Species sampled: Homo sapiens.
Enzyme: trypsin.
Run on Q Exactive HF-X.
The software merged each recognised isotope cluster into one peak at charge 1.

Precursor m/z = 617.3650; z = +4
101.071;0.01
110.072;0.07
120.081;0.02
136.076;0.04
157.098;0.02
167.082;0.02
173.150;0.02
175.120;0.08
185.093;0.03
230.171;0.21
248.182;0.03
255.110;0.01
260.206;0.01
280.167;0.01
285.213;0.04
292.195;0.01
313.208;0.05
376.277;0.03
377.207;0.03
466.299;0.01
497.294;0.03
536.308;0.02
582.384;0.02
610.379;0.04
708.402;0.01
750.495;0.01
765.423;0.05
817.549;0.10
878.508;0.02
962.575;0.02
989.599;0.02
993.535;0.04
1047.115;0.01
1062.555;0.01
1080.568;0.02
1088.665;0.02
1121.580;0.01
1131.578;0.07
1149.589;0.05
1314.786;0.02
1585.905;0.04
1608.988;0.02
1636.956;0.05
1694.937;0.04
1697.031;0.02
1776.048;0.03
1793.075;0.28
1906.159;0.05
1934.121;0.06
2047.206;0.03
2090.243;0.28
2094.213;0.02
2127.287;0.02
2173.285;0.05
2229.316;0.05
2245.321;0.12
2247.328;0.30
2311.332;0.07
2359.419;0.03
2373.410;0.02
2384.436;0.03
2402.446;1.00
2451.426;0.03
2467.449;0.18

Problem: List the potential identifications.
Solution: (+229.16)-M(+15.99)PSLPSYK(+229.16)VGDK(+229.16)IATR (confidence 0.99)

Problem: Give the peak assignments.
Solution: 175.120: y1, 817.549: y5, 989.599: y7, 1088.665: y8, 1608.988: y10, 1793.075: y12, 1906.159: y13, 2090.243: y15, 377.207: b1, 1776.048: y12-NH3, 497.294: b3-CH4SO, 610.379: b4-CH4SO, 1314.786: b8-CH4SO, 1585.905: b11-CH4SO, 2127.287: b14-CH4SO, 2173.285: b14-H2O, 136.076: Imm-Y, 230.171: whole tag

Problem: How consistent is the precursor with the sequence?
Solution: We calculate m/z 617.3644, so the error is +1.0 ppm.